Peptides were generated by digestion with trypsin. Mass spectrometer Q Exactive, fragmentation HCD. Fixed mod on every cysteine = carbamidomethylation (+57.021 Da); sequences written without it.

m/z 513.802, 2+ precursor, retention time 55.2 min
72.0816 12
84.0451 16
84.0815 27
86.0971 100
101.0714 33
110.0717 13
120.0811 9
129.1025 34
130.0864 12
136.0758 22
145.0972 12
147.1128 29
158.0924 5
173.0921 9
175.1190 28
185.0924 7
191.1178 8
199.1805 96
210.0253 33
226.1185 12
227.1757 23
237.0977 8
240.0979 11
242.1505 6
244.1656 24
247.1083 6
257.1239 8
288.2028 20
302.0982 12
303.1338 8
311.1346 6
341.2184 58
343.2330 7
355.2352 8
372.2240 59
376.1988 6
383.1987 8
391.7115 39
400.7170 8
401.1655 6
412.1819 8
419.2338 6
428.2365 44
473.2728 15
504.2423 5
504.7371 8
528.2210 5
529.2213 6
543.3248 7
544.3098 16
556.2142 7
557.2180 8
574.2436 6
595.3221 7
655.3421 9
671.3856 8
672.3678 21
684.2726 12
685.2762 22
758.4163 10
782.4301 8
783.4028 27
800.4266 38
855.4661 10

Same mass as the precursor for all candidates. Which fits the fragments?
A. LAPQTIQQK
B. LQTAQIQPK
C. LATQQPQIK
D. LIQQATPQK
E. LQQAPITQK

Choose D, LIQQATPQK.

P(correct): 0.99
Peak identities:
84.0451,immonium Q-NH3
84.0815,immonium K-NH3
86.0971,immonium L/I
101.0714,immonium Q
129.1025,y1-H2O
130.0864,y1-NH3
145.0972,AT-CO internal
147.1128,y1
173.0921,AT internal
199.1805,a2
226.1185,PQ internal
227.1757,b2
242.1505,IQ internal
257.1239,QQ internal
355.2352,b3
372.2240,y3
391.7115,y7-H2O²⁺
400.7170,y7²⁺
473.2728,y4
544.3098,y5
655.3421,y6-NH3
672.3678,y6
783.4028,y7-NH3
800.4266,y7